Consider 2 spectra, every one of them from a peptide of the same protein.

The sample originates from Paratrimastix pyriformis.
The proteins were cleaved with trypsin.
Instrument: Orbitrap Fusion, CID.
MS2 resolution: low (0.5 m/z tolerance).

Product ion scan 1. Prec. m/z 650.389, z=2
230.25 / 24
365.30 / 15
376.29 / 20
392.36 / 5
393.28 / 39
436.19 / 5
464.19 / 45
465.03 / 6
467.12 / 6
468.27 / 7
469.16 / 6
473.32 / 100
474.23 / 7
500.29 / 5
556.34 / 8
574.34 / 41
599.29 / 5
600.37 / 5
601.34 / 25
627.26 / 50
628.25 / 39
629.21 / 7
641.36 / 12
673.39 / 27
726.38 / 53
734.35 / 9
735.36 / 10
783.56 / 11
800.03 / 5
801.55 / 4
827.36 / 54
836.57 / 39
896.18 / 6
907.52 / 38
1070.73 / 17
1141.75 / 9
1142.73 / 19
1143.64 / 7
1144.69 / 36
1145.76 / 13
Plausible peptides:
1. [+229.1629]-YAYVTPK[+229.1629]	99%
Annotated peaks: y1 +K[+229.1629] (376.29), y2 +P (473.32), y3 +T (574.34), y4 +V (673.39), y5 +Y (836.57), y6 +A (907.52), b1 +[+229.1629]-Y (393.28), b2 +A (464.19), b3 +Y (627.26), b4 +V (726.38), b5 +T (827.36), y3-18 (556.34), a1 (365.30), a2 (436.19), a3 (599.29), precursor-18^2+ (641.36), b2 M+1 (465.03), y2 M+1 (474.23)

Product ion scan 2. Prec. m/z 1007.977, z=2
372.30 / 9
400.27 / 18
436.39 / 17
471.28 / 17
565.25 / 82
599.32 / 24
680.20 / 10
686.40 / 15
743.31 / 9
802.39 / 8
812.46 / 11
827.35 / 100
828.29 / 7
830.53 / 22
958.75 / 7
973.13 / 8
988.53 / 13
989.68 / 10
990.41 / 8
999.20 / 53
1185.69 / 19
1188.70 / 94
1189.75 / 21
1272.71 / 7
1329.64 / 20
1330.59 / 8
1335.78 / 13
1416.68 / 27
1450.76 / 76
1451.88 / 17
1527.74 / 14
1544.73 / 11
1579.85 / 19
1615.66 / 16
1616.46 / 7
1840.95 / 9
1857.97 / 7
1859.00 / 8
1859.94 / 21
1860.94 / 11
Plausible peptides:
1. [+229.1629]-GLAQSGSWGDFDEFNR	99%
Annotated peaks: y3 +FNR (436.39), y4 +E (565.25), y5 +D (680.20), y6 +F (827.35), y9 +WGD (1185.69), y10 +S (1272.71), y11 +G (1329.64), y12 +S (1416.68), y13 +Q (1544.73), y14 +A (1615.66), b2 +[+229.1629]-GL (400.27), b3 +A (471.28), b4 +Q (599.32), b5 +S (686.40), b6 +G (743.31), b7 +S (830.53), b10 +WGD (1188.70), b11 +F (1335.78), b12 +D (1450.76), b13 +E (1579.85), b15 +FN (1840.95), y13-17 (1527.74), b7-18 (812.46), a2 (372.30), a7 (802.39), a8 (988.53), precursor-18^2+ (999.20), y6 M+1 (828.29), b10 M+1 (1189.75), y11 M+1 (1330.59), b12 M+1 (1451.88), y14 M+1 (1616.46)

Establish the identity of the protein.
Dynein heavy chain 8 (PAPYR_5947, A0ABQ8ULL9).